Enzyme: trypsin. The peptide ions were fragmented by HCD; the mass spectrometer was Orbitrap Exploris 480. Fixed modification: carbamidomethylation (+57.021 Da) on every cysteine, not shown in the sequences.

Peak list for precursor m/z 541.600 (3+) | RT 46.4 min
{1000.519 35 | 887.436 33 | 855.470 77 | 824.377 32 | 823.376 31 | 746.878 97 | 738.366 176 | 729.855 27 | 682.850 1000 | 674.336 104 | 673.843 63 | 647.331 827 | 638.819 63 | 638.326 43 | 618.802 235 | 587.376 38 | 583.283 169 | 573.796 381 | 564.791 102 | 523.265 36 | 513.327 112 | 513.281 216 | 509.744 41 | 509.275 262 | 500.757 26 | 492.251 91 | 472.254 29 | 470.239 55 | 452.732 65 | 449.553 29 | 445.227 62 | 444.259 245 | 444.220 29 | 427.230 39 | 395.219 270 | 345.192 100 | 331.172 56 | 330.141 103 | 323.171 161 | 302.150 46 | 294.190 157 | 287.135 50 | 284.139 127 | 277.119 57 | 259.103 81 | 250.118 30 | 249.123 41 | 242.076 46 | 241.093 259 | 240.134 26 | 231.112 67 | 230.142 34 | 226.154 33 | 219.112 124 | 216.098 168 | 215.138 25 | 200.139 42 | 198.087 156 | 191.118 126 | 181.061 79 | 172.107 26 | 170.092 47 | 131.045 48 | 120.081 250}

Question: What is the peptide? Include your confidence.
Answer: [+43.0058]-SQAFELDSDARRGK
ID confidence: strong, 90%

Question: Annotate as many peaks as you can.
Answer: 587.376 [y5], 294.190 [y5++], 395.219 [y7++], 452.732 [y8++], 509.275 [y9++], 573.796 [y10++], 647.331 [y11++], 682.850 [y12++], 746.878 [y13++], 131.045 [b1], 259.103 [b2], 330.141 [b3], 172.107 [y3-NH3++], 887.436 [y8-NH3], 444.220 [y8-NH3++], 1000.519 [y9-NH3], 500.757 [y9-NH3++], 564.791 [y10-H2O++], 638.326 [y11-H2O++], 638.819 [y11-NH3++], 673.843 [y12-H2O++], 674.336 [y12-NH3++], 738.366 [y13-NH3++], 241.093 [b2-H2O], 242.076 [b2-NH3], 191.118 [AF-CO internal], 219.112 [AF internal], 249.123 [FE-CO internal], 277.119 [FE internal], 120.081 [immonium F]

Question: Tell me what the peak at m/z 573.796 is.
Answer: mz=573.796; ion=y10++; description=the last 10 residues (ELDSDARRGK), charge 2+